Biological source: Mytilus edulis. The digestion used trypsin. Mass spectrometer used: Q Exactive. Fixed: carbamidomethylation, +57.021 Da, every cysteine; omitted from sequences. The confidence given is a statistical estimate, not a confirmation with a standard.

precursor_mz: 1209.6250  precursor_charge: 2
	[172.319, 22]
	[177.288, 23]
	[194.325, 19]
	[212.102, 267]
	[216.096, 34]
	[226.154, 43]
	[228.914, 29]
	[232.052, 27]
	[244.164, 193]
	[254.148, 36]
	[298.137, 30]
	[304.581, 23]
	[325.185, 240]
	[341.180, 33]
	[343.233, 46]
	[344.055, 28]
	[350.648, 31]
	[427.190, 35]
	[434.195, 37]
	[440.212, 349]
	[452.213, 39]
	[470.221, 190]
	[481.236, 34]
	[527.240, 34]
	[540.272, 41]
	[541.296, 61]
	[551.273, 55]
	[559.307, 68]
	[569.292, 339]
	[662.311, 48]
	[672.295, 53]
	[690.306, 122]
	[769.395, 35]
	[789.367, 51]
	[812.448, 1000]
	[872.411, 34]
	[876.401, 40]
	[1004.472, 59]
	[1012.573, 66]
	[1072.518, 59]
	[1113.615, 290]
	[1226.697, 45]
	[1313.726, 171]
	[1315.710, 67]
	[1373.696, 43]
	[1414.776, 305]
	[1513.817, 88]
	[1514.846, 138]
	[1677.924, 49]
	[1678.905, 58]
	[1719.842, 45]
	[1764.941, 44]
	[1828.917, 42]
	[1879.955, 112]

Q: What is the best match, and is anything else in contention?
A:
1) SQPNIDSYVTSITSIPGVSEVPK - 99%

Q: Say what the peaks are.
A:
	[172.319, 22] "?"
	[177.288, 23] "?"
	[194.325, 19] "?"
	[212.102, 267] "PN internal"
	[216.096, 34] "b2"
	[226.154, 43] "y2-18"
	[228.914, 29] "?"
	[232.052, 27] "?"
	[244.164, 193] "y2"
	[254.148, 36] "PGV internal"
	[298.137, 30] "?"
	[304.581, 23] "?"
	[325.185, 240] "PNI internal"
	[341.180, 33] "PGVS internal"
	[343.233, 46] "y3"
	[344.055, 28] "?"
	[350.648, 31] "?"
	[427.190, 35] "b4"
	[434.195, 37] "?"
	[440.212, 349] "PNID internal"
	[452.213, 39] "?"
	[470.221, 190] "PGVSE internal"
	[481.236, 34] "?"
	[527.240, 34] "?"
	[540.272, 41] "b5"
	[541.296, 61] "y5-18"
	[551.273, 55] "?"
	[559.307, 68] "y5"
	[569.292, 339] "PGVSEV internal"
	[662.311, 48] "?"
	[672.295, 53] "?"
	[690.306, 122] "PNIDSY internal"
	[769.395, 35] "?"
	[789.367, 51] "?"
	[812.448, 1000] "y8"
	[872.411, 34] "?"
	[876.401, 40] "?"
	[1004.472, 59] "b9"
	[1012.573, 66] "y10"
	[1072.518, 59] "?"
	[1113.615, 290] "y11"
	[1226.697, 45] "y12"
	[1313.726, 171] "y13"
	[1315.710, 67] "?"
	[1373.696, 43] "?"
	[1414.776, 305] "y14"
	[1513.817, 88] "?"
	[1514.846, 138] "?"
	[1677.924, 49] "?"
	[1678.905, 58] "?"
	[1719.842, 45] "?"
	[1764.941, 44] "?"
	[1828.917, 42] "?"
	[1879.955, 112] "?"

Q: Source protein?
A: Major facilitator superfamily (MFS) profile domain-containing protein (MEDL_10382, A0A8S3QGH7), residues 316 to 338.

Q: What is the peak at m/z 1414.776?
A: Peak m/z 1414.776 -> y14: the last 14 residues (TSITSIPGVSEVPK), charge 1+.

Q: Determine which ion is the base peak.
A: Assignment for m/z 812.448: y8, i.e. the last 8 residues (PGVSEVPK), charge 1+.